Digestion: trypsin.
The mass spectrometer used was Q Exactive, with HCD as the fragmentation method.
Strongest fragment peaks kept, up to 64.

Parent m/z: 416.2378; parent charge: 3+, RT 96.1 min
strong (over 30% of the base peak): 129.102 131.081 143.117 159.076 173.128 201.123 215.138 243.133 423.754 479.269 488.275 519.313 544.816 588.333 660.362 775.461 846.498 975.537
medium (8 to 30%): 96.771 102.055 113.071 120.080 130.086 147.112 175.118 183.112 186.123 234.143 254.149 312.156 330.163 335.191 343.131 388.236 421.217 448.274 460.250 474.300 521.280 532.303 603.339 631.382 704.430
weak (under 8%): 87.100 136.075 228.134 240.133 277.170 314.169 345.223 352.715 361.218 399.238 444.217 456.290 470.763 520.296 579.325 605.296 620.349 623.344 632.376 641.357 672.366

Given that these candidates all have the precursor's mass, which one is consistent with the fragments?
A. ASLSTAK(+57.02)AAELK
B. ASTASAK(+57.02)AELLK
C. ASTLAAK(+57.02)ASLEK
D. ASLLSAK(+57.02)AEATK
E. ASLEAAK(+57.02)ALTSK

ASLEAAK(+57.02)ALTSK, choice E.

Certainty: fairly high
Peak annotations: 102.055: imm. E | 129.102: y1-H2O | 130.086: y1-NH3 | 131.081: a2 | 147.112: y1 | 159.076: b2 | 173.128: SL-CO internal | 183.112: SL-H2O internal | 201.123: SL internal | 215.138: LT internal | 234.143: y2 | 243.133: LE internal | 254.149: b3-H2O | 312.156: SLE-H2O internal | 314.169: LEA internal | 330.163: SLE internal | 335.191: y3 | 352.715: y6(2+) | 388.236: y7(2+) | 423.754: y8(2+) | 448.274: y4 | 479.269: y9-H2O(2+) | 488.275: y9(2+) | 519.313: y5 | 544.816: y10(2+) | 579.325: y11-H2O(2+) | 588.333: y11(2+) | 704.430: y6 | 775.461: y7 | 846.498: y8 | 975.537: y9